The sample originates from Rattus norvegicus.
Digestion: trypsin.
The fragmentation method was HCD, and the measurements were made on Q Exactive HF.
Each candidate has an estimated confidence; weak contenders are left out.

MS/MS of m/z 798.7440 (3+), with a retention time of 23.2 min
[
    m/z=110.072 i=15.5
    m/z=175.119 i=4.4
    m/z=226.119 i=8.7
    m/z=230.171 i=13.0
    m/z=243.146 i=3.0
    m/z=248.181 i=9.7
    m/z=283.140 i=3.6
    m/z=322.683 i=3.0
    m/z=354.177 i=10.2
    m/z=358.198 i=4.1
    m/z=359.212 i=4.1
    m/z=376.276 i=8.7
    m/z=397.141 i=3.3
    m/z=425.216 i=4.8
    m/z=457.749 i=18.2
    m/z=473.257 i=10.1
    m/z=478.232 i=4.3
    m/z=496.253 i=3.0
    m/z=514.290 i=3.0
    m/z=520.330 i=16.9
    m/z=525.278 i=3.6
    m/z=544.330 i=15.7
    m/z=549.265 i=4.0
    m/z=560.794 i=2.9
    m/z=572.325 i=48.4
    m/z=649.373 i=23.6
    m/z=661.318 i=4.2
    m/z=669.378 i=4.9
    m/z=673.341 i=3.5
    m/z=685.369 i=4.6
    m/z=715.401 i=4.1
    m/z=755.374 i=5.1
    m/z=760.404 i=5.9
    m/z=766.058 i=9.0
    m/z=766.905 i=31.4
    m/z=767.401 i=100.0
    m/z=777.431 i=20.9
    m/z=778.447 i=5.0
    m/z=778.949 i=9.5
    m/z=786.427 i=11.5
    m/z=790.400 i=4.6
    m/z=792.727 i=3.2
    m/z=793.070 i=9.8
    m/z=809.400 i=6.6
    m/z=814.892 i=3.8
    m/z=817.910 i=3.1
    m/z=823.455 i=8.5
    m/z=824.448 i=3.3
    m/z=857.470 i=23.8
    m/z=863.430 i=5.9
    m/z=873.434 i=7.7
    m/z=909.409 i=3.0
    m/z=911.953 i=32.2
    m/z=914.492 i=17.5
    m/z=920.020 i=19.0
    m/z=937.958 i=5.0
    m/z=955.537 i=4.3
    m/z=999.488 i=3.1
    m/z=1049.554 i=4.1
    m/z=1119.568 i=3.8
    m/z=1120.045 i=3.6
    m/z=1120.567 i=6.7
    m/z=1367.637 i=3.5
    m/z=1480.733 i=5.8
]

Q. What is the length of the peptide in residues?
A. A total of 18 residues.

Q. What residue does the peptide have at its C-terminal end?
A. K, lysine.

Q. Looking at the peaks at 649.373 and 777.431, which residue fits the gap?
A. The observed gap, 128.058, agrees with the residue mass of glutamine (Q), 128.059.

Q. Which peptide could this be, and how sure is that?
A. [TMT6plex]-ENVPPGPEAC[Carbamidomethyl]SIHQEGSK[TMT6plex]
Confidence in the match: 99%

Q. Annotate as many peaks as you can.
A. 110.072 imm. H | 230.171 intact tag | 359.212 b1+ | 376.276 y1+ | 457.749 y6++ | 473.257 b2+ | 478.232 int PPGPE | 514.290 y7++ | 520.330 y3+ | 544.330 a3+ | 549.265 int PPGPEA | 572.325 b3+ | 649.373 y4+ | 669.378 b4+ | 673.341 y10++ | 760.404 y5-NH3+ | 777.431 y5+ | 793.070 precursor-NH3+++ | 809.400 b13++ | 814.892 y13++ | 823.455 b6+ | 863.430 y14++ | 873.434 b14++ | 911.953 y15++ | 914.492 y6+ | 937.958 b15++ | 1049.554 b8+ | 1367.637 b11+ | 1480.733 b12+

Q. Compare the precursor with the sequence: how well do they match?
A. Calc. m/z 798.7423, error +2.1 ppm.

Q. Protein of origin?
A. LIM domain and actin-binding protein 1 (Lima1, F1LR10), residues 305 to 322.